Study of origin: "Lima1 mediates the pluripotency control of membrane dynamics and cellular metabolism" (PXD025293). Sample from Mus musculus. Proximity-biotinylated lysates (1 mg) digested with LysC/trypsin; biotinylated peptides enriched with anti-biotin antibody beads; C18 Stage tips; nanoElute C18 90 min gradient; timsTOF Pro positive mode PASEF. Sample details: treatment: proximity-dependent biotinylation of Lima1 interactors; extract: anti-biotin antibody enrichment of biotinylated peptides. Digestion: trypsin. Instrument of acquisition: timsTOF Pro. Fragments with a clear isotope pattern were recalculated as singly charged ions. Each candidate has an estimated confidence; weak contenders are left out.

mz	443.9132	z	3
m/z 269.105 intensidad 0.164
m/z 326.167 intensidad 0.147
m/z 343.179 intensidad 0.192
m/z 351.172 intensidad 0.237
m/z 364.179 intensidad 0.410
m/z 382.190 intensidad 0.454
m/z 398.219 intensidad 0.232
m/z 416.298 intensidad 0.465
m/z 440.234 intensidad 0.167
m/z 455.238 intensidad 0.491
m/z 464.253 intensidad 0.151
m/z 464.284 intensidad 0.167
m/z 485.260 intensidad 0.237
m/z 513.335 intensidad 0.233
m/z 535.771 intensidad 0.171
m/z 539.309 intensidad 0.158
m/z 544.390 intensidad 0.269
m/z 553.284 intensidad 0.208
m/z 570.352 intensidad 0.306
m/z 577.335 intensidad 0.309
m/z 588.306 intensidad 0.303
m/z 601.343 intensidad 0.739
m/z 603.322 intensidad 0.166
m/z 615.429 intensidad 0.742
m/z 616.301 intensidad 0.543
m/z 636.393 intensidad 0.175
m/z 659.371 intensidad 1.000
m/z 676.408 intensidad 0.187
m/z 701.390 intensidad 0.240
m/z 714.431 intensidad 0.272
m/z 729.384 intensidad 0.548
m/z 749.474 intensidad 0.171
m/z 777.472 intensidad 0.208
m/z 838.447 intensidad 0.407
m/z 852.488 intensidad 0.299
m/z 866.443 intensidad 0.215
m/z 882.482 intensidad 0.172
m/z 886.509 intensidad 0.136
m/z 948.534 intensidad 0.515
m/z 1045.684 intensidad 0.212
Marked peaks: {"y5+": 601.343, "b6+": 729.384, "b5+": 616.301, "y8+": 948.534, "internal-LHFG": 455.238, "b3+": 382.190, "b3-H2O+": 364.179, "a7+": 838.447, "a5+": 588.306, "y6+": 714.431, "a6+": 701.390, "internal-PHLH": 485.260, "internal-LHF": 398.219, "b7+": 866.443, "b9++": 535.771, "y4+": 464.284, "b2+": 269.105}
Likeliest peptide: HMLPHLHFGLK
Probability: 99%
Modifications: none; Elemental formula: C63H96N18O12S; Mass error: +0.1 ppm; Backbone bonds with an ion: 6 of 10; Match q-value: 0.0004; Source protein: Lysine--tRNA ligase (Kars1, Q99MN1); Location: 209-219; Taxon: Mus musculus; Termini: one end was not made by the enzyme; Residues the ladder does not order: H1-M2, P4-H5, F8-G9, L10-K11